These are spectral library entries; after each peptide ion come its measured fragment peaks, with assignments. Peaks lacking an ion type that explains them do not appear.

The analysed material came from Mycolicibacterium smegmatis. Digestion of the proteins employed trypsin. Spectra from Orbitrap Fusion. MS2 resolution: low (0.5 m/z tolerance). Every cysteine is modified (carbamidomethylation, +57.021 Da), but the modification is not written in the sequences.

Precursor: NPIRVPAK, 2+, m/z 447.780
129.12 ... 43 y1-H2O
147.11 ... 35 y1
195.03 ... 7 b2-NH3
218.20 ... 11 y2
315.20 ... 23 y3
390.92 ... 100 y7++
481.23 ... 17 b4
552.38 ... 16 a5 or y5-H2O
563.39 ... 10 b5-NH3
570.47 ... 18 y5
580.43 ... 13 b5
683.47 ... 31 y6
720.47 ... 16 a7
731.43 ... 40 b7-NH3
732.49 ... 9 b7-NH3 isotope
748.54 ... 11 b7
780.56 ... 15 y7
Match confidence: confident, 99%

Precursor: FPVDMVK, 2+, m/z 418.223
129.11 ... 79 y1-H2O
147.10 ... 100 y1
217.17 ... 24 a2
245.15 ... 15 b2
246.17 ... 48 y2
344.80 ... 78 y6++
377.25 ... 41 y3
492.20 ... 63 y4
493.26 ... 13 y4 isotope
591.33 ... 75 y5
592.34 ... 24 y5 isotope
688.44 ... 34 y6
Match confidence: confident, 99%

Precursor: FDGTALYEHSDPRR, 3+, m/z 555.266
120.21 ... 74 immonium F
136.09 ... 23 immonium Y
175.18 ... 88 y1
214.75 ... 67 y3++
235.17 ... 45 a2
263.11 ... 20 b2
272.14 ... 44 y4++
411.25 ... 27 y3-NH3
428.31 ... 100 y3
429.35 ... 29 y3 isotope
530.41 ... 20 y8++
587.06 ... 26 y9++
622.60 ... 25 y10++
701.57 ... 66 y12++
759.21 ... 41 y13++
767.45 ... 12 y6
Match confidence: confident, 99%